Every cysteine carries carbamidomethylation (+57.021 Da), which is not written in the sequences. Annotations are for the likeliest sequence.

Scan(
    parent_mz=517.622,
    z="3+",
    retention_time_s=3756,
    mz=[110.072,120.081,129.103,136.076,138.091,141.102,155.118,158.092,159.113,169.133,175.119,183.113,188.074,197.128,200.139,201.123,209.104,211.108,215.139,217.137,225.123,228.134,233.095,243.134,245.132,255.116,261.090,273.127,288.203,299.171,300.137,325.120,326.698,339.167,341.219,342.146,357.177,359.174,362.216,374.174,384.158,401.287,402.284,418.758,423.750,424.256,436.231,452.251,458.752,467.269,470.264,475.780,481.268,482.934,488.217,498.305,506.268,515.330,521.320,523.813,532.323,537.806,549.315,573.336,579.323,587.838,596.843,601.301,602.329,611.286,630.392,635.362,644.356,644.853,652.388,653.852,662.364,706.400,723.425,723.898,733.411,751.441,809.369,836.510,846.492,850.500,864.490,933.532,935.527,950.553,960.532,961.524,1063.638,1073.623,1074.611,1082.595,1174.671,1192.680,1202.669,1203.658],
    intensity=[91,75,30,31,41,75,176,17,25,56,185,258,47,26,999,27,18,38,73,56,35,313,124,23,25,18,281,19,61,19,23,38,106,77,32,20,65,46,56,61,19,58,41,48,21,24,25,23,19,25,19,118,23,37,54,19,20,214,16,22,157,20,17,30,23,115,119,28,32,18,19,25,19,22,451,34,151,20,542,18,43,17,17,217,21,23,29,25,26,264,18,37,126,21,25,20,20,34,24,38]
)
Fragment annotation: 175.119 (y1 +R) | 288.203 (y2 +L) | 401.287 (y3 +I) | 515.330 (y4 +N) | 652.388 (y5 +H) | 326.698 (y5(2+)) | 723.425 (y6 +A) | 362.216 (y6(2+)) | 836.510 (y7 +L) | 418.758 (y7(2+)) | 950.553 (y8 +N) | 475.780 (y8(2+)) | 1063.638 (y9 +L) | 532.323 (y9(2+)) | 1192.680 (y10 +Q[+0.9840]) | 596.843 (y10(2+)) | 662.364 (y11(2+) +M) | 228.134 (b2 +NL) | 359.174 (b3 +M) | 488.217 (b4 +Q[+0.9840]) | 601.301 (b5 +L) | 158.092 (y1-NH3) | 498.305 (y4-NH3) | 635.362 (y5-NH3) | 706.400 (y6-NH3) | 933.532 (y8-NH3) | 467.269 (y8-NH3(2+)) | 523.813 (y9-NH3(2+)) | 653.852 (y11-NH3(2+)) | 211.108 (b2-NH3) | 342.146 (b3-NH3) | 200.139 (a2) | 209.104 (int. AH) | 215.139 (int. Q[+0.9840]L-CO) | 217.137 (int. LM-CO) | 233.095 (int. MQ[+0.9840]-CO) | 243.134 (int. Q[+0.9840]L) | 245.132 (int. LM) | 261.090 (int. MQ[+0.9840]) | 299.171 (int. NLA) | 341.219 (int. LNL) | 357.177 (int. Q[+0.9840]LN) | 374.174 (int. LMQ[+0.9840]) | 436.231 (int. NLAH) | 470.264 (int. Q[+0.9840]LNL) | 110.072 (imm. H)
Top candidate: NLMQ[+0.9840]LNLAHNILR (99%)
Molecular formula: C67H115N21O19S | Calculated mass: 1549.8399 Da | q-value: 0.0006 | Protein: Prolargin (PRELP, P51888) | Location: 222-234 | Species: Homo sapiens | Order not fixed by the main ion series: N1-L2

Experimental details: Sample species: Homo sapiens. The proteins were cleaved with trypsin. Fragment spectra were generated by HCD and measured on Q Exactive.